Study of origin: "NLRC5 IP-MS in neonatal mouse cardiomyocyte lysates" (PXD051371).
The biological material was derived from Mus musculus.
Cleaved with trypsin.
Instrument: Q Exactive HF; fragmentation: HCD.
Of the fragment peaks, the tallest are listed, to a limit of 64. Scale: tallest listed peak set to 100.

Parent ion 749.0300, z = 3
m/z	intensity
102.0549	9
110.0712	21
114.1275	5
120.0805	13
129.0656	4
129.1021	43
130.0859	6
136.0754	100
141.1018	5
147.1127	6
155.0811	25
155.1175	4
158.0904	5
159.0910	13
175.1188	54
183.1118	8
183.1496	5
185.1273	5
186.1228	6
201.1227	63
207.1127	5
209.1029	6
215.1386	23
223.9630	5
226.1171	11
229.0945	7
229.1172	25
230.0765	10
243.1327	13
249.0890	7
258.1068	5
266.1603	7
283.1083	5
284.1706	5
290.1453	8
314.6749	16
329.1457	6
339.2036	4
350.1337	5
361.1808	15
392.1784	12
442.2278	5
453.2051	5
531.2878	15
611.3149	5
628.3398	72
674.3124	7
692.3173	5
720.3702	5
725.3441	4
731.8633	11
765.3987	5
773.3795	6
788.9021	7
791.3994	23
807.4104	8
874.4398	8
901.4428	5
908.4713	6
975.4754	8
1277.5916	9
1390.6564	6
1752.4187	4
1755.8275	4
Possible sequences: unidentified